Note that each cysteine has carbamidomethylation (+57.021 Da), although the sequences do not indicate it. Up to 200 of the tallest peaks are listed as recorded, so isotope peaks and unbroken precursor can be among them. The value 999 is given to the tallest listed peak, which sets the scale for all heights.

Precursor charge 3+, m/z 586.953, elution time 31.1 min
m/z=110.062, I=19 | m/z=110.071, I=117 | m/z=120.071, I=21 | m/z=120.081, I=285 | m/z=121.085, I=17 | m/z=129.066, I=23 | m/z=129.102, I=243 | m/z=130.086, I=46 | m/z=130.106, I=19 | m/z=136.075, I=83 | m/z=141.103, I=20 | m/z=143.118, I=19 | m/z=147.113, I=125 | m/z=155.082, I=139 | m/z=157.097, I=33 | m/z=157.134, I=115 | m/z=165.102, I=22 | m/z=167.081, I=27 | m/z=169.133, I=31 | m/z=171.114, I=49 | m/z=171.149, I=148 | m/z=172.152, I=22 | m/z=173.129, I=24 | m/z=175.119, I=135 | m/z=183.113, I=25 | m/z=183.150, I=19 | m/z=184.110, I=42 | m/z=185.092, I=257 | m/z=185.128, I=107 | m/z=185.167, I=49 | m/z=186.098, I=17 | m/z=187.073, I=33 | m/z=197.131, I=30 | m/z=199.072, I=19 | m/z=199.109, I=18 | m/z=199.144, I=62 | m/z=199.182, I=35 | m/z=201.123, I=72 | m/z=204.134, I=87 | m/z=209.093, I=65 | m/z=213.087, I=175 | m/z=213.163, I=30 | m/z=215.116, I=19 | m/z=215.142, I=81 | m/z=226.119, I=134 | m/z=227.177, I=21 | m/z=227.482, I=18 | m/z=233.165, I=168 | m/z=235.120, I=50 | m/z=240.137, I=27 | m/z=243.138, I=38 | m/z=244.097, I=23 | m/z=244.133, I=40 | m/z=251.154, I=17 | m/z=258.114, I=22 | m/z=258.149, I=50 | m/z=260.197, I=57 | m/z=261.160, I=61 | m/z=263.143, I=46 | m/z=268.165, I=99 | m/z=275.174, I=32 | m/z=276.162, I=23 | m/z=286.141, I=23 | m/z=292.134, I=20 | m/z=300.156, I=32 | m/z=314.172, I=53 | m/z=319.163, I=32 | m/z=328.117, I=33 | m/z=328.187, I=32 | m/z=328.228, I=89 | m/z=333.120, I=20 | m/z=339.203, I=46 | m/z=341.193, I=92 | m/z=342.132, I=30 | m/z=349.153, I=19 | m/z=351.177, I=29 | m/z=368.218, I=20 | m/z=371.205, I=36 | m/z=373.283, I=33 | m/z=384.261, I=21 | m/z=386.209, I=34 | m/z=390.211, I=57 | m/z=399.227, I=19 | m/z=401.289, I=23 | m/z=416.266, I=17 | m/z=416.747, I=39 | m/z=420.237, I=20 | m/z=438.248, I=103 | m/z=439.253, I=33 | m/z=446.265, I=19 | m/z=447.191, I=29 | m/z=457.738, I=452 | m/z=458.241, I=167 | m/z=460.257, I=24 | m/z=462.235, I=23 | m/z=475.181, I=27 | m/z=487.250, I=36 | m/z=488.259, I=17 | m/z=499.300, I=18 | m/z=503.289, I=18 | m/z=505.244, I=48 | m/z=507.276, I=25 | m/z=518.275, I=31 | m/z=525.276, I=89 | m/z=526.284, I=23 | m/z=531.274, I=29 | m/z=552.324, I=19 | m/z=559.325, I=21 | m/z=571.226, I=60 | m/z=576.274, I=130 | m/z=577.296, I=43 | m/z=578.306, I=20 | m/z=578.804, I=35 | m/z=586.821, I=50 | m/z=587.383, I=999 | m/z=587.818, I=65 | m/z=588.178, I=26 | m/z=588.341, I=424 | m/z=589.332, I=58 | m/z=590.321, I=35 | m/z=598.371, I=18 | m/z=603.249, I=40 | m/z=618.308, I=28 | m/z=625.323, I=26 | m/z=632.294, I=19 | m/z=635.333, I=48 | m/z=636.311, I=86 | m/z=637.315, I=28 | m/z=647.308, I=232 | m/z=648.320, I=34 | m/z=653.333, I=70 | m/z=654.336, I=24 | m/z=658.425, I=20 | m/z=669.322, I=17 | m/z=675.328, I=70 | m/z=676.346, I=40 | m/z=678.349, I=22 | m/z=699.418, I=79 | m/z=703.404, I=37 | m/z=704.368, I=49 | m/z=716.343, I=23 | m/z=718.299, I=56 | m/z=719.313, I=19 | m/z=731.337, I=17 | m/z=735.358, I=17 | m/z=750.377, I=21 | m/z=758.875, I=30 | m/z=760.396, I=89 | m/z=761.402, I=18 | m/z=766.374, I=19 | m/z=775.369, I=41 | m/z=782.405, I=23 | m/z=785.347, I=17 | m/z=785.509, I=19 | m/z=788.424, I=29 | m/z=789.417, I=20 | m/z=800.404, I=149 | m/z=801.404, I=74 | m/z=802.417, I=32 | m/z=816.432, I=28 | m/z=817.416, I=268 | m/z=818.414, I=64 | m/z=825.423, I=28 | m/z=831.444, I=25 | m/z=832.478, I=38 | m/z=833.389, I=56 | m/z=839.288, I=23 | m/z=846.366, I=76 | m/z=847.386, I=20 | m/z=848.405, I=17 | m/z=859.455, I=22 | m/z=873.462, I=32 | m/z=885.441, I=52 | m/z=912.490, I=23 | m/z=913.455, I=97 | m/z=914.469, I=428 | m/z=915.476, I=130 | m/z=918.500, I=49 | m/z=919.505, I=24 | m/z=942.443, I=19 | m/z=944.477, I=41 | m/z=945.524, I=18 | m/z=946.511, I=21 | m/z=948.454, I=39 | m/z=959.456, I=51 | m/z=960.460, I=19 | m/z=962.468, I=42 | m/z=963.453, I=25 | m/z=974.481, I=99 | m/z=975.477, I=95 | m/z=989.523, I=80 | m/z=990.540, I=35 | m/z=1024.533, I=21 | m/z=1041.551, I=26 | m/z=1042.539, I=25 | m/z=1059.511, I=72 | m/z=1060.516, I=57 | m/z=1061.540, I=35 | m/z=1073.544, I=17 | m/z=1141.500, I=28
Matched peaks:
110.071 → H immonium
120.081 → F immonium
121.085 → F immonium 13C
129.102 → y1-H2O
130.086 → y1-NH3
130.106 → y1-H2O 13C
147.113 → y1
204.134 → y2
226.119 → b2-H2O
244.133 → b2
263.143 → y5++
328.117 → int PDN(+0.98)
341.193 → y3
420.237 → y4-H2O
438.248 → y4
439.253 → y4 13C
475.181 → int PDN(+0.98)F
507.276 → y5-H2O
525.276 → y5
526.284 → y5 13C
571.226 → b5
635.333 → y6-H2O
636.311 → y6-NH3
637.315 → y6-NH3 13C
653.333 → y6
654.336 → y6 13C
718.299 → b6
782.405 → y7-H2O
800.404 → y7
801.404 → y7 13C
846.366 → b7
959.456 → b8
960.460 → b8 13C
1024.533 → y9-NH3
1041.551 → y9
Putative peptide: DKPDN(+0.98)FQLFQSPHGK, 0.95
Mods: deamidation on N5
Monoisotopic mass: 1757.8373 Da
Matched intensity: 20%
Bond coverage: 11 of 14
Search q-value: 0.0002
Source protein: Serotransferrin (TF, Q29443)
Protein positions: 300-314
Precursor neutral mass: 1757.837 Da

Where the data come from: The biological material was derived from Bos taurus. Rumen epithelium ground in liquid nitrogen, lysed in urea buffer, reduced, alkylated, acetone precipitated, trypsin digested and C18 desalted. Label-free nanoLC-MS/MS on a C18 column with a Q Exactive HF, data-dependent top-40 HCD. Sample conditions: strain: Holstein; material: rumen epithelium. Digestion protease: trypsin. Spectra were recorded on Q Exactive HF using HCD fragmentation.